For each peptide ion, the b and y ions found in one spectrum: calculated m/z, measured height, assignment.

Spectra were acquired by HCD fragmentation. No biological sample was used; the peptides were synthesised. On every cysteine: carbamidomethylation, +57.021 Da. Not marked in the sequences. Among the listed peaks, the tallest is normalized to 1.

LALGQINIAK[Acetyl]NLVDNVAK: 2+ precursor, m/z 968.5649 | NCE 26
147.1128 : 0.03 = y1
185.1284 : 0.09 = b2
218.1499 : 0.14 = y2
298.2125 : 0.09 = b3
317.2183 : 0.06 = y3
355.2340 : 0.06 = b4
431.2613 : 0.16 = y4
483.2926 : 0.29 = b5
546.2882 : 0.27 = y5
596.3766 : 0.20 = b6
645.3566 : 0.17 = y6
710.4196 : 0.19 = b7
758.4407 : 0.13 = y7
819.9623 : 0.11 = y15++
823.5036 : 0.22 = b8
859.9936 : 0.03 = b16++
872.4836 : 0.39 = y8
876.5043 : 0.30 = y16++
894.5407 : 0.08 = b9
912.0229 : 0.03 = y17++
1042.5891 : 0.38 = y9
1064.6462 : 0.08 = b10
1113.6262 : 1.00 = y10
1178.6892 : 0.03 = b11
1226.7103 : 0.31 = y11
1291.7732 : 0.08 = b12
1340.7533 : 0.97 = y12
1390.8417 : 0.02 = b13
1453.8373 : 0.38 = y13
1505.8687 : 0.02 = b14
1581.8959 : 0.07 = y14
1638.9174 : 0.09 = y15
1718.9800 : 0.02 = b16

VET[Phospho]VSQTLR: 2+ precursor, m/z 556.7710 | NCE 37
175.1190 : 0.36 = y1
229.1183 : 0.26 = b2
288.2030 : 0.26 = y2
389.2507 : 0.14 = y3
410.1323 : 0.07 = b3
517.3093 : 0.14 = y4
604.3413 : 1.00 = y5
703.4097 : 0.26 = y6

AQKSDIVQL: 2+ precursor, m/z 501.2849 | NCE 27
132.1019 : 0.21 = y1
200.1030 : 0.19 = b2
260.1605 : 0.46 = y2
322.1741 : 0.06 = b6++
328.1979 : 0.04 = b3
359.2289 : 0.06 = y3
371.7083 : 0.17 = b7++
435.7376 : 0.22 = b8++
530.2569 : 0.14 = b5
643.3409 : 0.94 = b6
742.4094 : 1.00 = b7
802.4669 : 0.23 = y7
870.4680 : 0.21 = b8

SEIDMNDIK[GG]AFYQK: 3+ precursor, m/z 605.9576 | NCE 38
147.1128 : 0.25 = y1
217.0819 : 1.00 = b2
275.1714 : 0.23 = y2
330.1660 : 0.04 = b3
438.2347 : 0.45 = y3
445.1929 : 0.09 = b4
449.7427 : 0.02 = y6++
506.2847 : 0.02 = y7++
576.2334 : 0.01 = b5
585.3031 : 0.43 = y4
656.3402 : 0.62 = y5
743.8534 : 0.01 = y11++
805.3033 : 0.02 = b7
898.4781 : 0.40 = y6
1011.5622 : 0.13 = y7
1126.5891 : 0.11 = y8
1240.6321 : 0.09 = y9
1371.6726 : 0.01 = y10

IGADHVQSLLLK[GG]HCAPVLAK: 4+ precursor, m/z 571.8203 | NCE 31
147.1128 : 0.11 = y1
171.1128 : 0.05 = b2
218.1499 : 0.12 = y2
331.2340 : 0.06 = y3
357.1768 : 0.01 = b4
448.2446 : 0.05 = y8++
461.2431 : 0.03 = b9++
494.2358 : 0.02 = b5
527.3552 : 0.04 = y5
569.3135 : 0.08 = y9++
593.3042 : 0.01 = b6
598.3923 : 0.04 = y6
625.8555 : 0.07 = y10++
643.3682 : 0.08 = y16+++
681.7104 : 0.03 = y17+++
682.3976 : 0.09 = y11++
705.3895 : 0.12 = y18+++
724.3967 : 1.00 = y19+++
738.9396 : 0.03 = y12++
758.4229 : 0.09 = y7
782.4556 : 0.08 = y13++
808.3948 : 0.06 = b8
846.4849 : 0.11 = y14++
879.4594 : 0.02 = b15++
895.4818 : 0.13 = y8
896.0191 : 0.08 = y15++
921.4789 : 0.12 = b9
964.5486 : 0.02 = y16++
977.5200 : 0.06 = b17++
1034.5629 : 0.06 = b10
1137.6198 : 0.03 = y9